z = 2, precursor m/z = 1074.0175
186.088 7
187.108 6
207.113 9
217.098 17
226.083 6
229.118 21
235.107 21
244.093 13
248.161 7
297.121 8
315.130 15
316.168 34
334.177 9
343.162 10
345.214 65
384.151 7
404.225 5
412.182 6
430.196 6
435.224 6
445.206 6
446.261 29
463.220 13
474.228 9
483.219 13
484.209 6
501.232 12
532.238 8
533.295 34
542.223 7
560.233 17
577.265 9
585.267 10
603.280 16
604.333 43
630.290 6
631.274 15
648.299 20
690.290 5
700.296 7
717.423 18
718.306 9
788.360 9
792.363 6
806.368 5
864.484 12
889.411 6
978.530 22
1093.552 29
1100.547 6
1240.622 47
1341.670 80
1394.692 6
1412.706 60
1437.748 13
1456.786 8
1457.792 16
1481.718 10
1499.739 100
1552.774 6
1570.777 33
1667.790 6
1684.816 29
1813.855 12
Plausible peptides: unidentified
Observed mass: 2146.020 Da

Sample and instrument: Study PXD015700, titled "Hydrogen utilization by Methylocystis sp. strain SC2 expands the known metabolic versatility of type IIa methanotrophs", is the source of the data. Species: Methylocystis hydrogenophila. Conditions of this sample: strain: SC2; material: cells. Digestion: trypsin. Spectra were acquired on Q Exactive.